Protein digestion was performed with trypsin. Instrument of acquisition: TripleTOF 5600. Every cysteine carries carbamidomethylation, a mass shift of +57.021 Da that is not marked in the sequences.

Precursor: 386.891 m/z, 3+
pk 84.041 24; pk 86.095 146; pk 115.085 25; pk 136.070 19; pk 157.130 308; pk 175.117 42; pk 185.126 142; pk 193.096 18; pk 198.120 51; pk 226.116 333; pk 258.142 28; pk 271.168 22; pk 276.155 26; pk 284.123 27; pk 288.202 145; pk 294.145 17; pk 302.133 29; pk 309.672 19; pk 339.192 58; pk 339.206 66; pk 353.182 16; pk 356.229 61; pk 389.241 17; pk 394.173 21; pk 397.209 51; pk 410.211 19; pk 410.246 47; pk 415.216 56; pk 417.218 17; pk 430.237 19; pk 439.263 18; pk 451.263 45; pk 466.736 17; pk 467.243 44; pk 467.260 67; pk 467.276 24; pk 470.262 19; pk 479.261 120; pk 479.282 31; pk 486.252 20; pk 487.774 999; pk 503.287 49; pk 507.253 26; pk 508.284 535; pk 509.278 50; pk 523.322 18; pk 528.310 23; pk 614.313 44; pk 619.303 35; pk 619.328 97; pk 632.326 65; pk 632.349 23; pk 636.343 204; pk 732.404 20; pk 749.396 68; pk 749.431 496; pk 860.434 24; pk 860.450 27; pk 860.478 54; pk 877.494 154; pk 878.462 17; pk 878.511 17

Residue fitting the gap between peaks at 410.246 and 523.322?
The gap equals 113.076 and corresponds to leucine or isoleucine (L/I), which has a residue mass of 113.084.

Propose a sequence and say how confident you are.
  AIPQLQGYLR (99%)

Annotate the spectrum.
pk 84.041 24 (?); pk 86.095 146 (imm. L/I); pk 115.085 25 (?); pk 136.070 19 (?); pk 157.130 308 (a2); pk 175.117 42 (y1); pk 185.126 142 (b2); pk 193.096 18 (?); pk 198.120 51 (?); pk 226.116 333 (internal-PQ); pk 258.142 28 (?); pk 271.168 22 (?); pk 276.155 26 (?); pk 284.123 27 (?); pk 288.202 145 (y2); pk 294.145 17 (?); pk 302.133 29 (?); pk 309.672 19 (?); pk 339.192 58 (?); pk 339.206 66 (?); pk 353.182 16 (?); pk 356.229 61 (?); pk 389.241 17 (?); pk 394.173 21 (?); pk 397.209 51 (?); pk 410.211 19 (?); pk 410.246 47 (b4); pk 415.216 56 (?); pk 417.218 17 (?); pk 430.237 19 (?); pk 439.263 18 (?); pk 451.263 45 (y3); pk 466.736 17 (?); pk 467.243 44 (?); pk 467.260 67 (internal-PQLQ); pk 467.276 24 (?); pk 470.262 19 (?); pk 479.261 120 (y8-NH3^2); pk 479.282 31 (?); pk 486.252 20 (?); pk 487.774 999 (y8^2); pk 503.287 49 (?); pk 507.253 26 (?); pk 508.284 535 (y4); pk 509.278 50 (?); pk 523.322 18 (b5); pk 528.310 23 (?); pk 614.313 44 (?); pk 619.303 35 (?); pk 619.328 97 (y5-NH3); pk 632.326 65 (?); pk 632.349 23 (?); pk 636.343 204 (y5); pk 732.404 20 (y6-NH3); pk 749.396 68 (?); pk 749.431 496 (y6); pk 860.434 24 (?); pk 860.450 27 (y7-NH3); pk 860.478 54 (?); pk 877.494 154 (y7); pk 878.462 17 (?); pk 878.511 17 (?)

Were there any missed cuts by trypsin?
No missed sites.

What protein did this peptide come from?
Large ribosomal subunit protein eL6 (RPL6, Q02878), residues 263 to 272.

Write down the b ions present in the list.
b2, b4 and b5.